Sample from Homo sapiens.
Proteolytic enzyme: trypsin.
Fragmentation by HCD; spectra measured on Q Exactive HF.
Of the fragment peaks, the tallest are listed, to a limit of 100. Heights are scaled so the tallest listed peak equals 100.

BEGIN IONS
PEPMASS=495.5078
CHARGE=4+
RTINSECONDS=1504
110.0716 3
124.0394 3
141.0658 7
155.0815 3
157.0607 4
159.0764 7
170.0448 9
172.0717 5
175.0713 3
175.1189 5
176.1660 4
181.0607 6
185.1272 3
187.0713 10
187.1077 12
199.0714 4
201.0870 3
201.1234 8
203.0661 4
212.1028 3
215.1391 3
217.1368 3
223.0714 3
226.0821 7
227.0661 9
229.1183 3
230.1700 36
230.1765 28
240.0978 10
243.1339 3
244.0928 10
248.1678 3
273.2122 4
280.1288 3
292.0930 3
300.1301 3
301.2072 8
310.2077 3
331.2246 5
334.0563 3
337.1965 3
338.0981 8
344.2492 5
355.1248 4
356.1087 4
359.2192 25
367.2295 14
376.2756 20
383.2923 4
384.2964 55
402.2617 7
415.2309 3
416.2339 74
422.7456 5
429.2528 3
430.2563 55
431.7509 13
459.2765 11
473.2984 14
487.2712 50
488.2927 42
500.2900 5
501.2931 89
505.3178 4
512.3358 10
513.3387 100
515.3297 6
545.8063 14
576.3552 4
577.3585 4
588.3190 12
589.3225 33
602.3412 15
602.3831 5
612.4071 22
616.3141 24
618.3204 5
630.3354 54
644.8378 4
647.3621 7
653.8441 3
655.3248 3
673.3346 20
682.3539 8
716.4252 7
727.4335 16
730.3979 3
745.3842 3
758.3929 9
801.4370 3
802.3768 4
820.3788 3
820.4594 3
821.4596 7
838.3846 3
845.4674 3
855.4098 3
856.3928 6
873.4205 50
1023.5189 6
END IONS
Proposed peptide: [TMT6plex]-ADAEGESDLENSRK[TMT6plex] - 99%
PTMs: a TMT 6/10/11-plex tag on the N-terminus and a TMT 6/10/11-plex tag on K14 | Formula: C75[13C]8H137N21[15N]2O32 | Mass error: +0.6 ppm | Share of listed intensity explained: 34% | Bonds covered: 12 of 13 | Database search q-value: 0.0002 | From protein: Talin-1 (TLN1, Q9Y490) | Position in protein: 842-855 | Species: Homo sapiens | Measured neutral mass: 1978.002 Da | Order taken from the database: S12-R13
Peak assignments:
230.1700	whole tag
273.2122	a1
301.2072	b1
310.2077	y3(2+)
367.2295	y4(2+)
376.2756	y1
416.2339	b2
422.7456	y5-18(2+)
431.7509	y5(2+)
459.2765	a3
487.2712	b3
488.2927	y6(2+)
545.8063	y7(2+)
588.3190	a4
589.3225	y8(2+)
602.3831	y3-17
616.3141	b4
644.8378	y9-18(2+)
653.8441	y9(2+)
655.3248	b5-18
673.3346	b5
682.3539	y10(2+)
716.4252	y4-17
802.3768	b6
845.4674	y5-17